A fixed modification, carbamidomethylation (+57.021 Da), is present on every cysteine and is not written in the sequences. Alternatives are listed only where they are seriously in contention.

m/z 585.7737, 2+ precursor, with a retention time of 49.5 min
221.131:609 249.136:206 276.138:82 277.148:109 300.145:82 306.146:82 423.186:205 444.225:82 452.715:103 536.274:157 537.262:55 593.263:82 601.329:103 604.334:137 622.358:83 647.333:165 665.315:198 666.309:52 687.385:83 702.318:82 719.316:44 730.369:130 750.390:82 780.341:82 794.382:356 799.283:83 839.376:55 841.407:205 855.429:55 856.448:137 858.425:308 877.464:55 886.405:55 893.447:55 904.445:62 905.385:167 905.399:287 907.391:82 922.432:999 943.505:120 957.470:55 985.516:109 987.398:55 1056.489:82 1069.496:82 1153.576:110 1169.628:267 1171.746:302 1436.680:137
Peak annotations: 423.19 -> y3 +M[+15.9949]EK, 536.27 -> y4 +I, 665.32 -> y5 +E, 922.43 -> y7 +QE, 1069.50 -> y8 +F, 858.43 -> y7-CH4SO, 905.39 -> y7-NH3, 452.72 -> y7-H2O++, 221.13 -> a2
Peptide call: TFQEEIM[+15.9949]EK
Confidence in the match: firm
Also possible: none
Molecular formula: C50H79N11O19S; Monoisotopic mass: 1169.5274 Da; Precursor error: +4.6 ppm; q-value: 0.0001; Neutral mass: 1169.533 Da; Residues whose order the peaks leave open: Q3-E4, M7-K9

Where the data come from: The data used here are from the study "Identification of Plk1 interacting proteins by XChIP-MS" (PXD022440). Taxon: Xenopus laevis. Sample details: material: chromatin immunoprecipitate from sperm nuclei replicated in egg extract; extract: formaldehyde cross-linked chromatin immunoprecipitation, in-gel tryptic digest. Protein cleavage by trypsin. The spectra were recorded on TripleTOF 4600.